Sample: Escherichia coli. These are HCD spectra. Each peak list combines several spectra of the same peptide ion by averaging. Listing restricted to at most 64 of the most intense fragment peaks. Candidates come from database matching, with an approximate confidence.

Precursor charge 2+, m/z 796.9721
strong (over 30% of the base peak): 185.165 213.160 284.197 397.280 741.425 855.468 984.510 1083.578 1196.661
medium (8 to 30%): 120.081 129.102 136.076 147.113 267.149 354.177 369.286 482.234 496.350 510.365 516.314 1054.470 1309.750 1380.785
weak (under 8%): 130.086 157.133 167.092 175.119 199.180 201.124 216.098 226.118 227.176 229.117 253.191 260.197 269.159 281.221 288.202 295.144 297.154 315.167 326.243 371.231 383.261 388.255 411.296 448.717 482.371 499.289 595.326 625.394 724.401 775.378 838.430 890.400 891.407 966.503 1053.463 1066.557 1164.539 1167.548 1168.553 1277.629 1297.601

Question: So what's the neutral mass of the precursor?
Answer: 1591.930 Da, found by subtracting 1.00728 from the m/z and multiplying the difference by 2.

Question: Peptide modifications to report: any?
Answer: No, there is none to report.

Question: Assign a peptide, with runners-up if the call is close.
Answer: VIALIVENPQQQLK
Confidence: near certain, 99%

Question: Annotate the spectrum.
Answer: 284.20 = b3; 1083.58 = y9; 397.28 = b4; 213.16 = b2; 741.43 = y6; 185.17 = a2; 984.51 = y8; 855.47 = y7; 1196.66 = y10; 369.29 = a4; 510.37 = b5; 147.11 = y1; 129.10 = y1-H2O; 1380.79 = y12; 516.31 = y4; 482.23 = internal PQQQ; 354.18 = internal PQQ; 1309.75 = y11; 388.26 = y3; 130.09 = y1-NH3; 326.24 = internal LIV; 411.30 = internal IALI; 227.18 = internal LI; 499.29 = y4-NH3; 966.50 = y8-H2O; 260.20 = y2; 199.18 = internal LI-CO; 595.33 = internal PQQQL; 226.12 = internal PQ; 724.40 = y6-NH3; 201.12 = internal VE-CO; 1066.56 = y9-NH3; 371.23 = y3-NH3; 482.37 = a5; 229.12 = internal VE

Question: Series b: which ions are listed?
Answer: b2, b3, b4 and b5.